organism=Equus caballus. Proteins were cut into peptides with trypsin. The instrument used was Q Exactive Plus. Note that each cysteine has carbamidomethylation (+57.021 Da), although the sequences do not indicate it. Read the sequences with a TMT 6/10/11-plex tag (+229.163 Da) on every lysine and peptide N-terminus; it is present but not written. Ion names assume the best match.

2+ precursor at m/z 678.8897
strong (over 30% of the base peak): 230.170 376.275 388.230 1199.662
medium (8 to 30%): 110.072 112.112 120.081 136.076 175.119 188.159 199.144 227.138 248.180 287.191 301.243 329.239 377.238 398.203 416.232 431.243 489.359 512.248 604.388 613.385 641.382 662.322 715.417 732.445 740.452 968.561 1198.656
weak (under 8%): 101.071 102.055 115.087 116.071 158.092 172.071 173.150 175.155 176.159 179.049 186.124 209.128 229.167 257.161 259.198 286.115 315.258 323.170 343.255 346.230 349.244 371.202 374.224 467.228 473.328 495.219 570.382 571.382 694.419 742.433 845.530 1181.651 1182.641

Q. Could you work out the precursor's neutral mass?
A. The value is 1355.765 Da, the product of (m/z − 1.00728) and 2.

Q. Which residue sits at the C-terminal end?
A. R, arginine.

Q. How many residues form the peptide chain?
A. Peptide length = 11 residues.

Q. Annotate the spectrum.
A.
y1	175.119
b1	287.191
b2	374.224
b3	431.243
b5	641.382
b6	740.452
b8	968.561
y1-NH3	158.092
y2-NH3	257.161
y3-H2O	371.202
a1	259.198
a2	346.230
a5	613.385
cleaved tag	230.170

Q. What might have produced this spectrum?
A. GSGPIVLDDVR
Confidence: confident